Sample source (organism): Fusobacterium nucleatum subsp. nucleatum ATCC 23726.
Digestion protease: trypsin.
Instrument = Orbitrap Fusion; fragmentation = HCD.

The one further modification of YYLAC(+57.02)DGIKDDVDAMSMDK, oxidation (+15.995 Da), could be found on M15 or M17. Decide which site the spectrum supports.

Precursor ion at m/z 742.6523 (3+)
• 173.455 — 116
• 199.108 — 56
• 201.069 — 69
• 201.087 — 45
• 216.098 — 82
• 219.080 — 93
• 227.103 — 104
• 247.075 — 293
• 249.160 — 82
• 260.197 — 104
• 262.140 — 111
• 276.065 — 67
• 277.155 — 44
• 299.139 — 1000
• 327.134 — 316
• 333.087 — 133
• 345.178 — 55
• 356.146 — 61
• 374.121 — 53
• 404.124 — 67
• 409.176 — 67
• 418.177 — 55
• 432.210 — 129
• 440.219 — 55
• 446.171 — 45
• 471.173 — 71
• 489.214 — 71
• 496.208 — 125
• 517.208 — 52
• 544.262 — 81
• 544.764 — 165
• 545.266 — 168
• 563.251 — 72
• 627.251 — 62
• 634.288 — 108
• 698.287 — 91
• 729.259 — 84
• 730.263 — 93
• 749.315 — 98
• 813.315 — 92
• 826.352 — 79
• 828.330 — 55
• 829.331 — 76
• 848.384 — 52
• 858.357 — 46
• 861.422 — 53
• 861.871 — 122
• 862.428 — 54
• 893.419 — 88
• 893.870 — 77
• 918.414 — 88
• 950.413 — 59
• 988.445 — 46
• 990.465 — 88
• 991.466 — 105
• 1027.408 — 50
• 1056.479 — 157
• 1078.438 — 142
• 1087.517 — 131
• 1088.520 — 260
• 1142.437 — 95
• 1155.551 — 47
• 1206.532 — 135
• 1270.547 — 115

Result: site M17, YYLAC(+57.02)DGIKDDVDAMSM(+15.99)DK. On the basis of y3 at 409.176 and y4 at 496.208, the site that fits is M17, not M15.

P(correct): 0.99
Explained peaks: 262.14 -> y2, 299.14 -> a2, 327.13 -> b2, 333.09 -> internal-C(+57.02)DG, 345.18 -> y3-CH4SO, 404.12 -> internal-AC(+57.02)DG, 409.18 -> y3, 432.21 -> y4-CH4SO, 440.22 -> b3, 446.17 -> internal-C(+57.02)DGI, 496.21 -> y4, 563.25 -> y5-CH4SO, 627.25 -> y5, 634.29 -> y6-CH4SO, 698.29 -> y6, 749.32 -> y7-CH4SO, 813.32 -> y7, 826.35 -> y15-CH4SO^2, 848.38 -> y8-CH4SO, 858.36 -> y15^2, 861.87 -> y16-CH4SO^2, 893.87 -> y16^2, 918.41 -> y17-CH4SO^2, 950.41 -> y17^2, 1027.41 -> y9, 1078.44 -> y10-CH4SO, 1142.44 -> y10, 1206.53 -> y11-CH4SO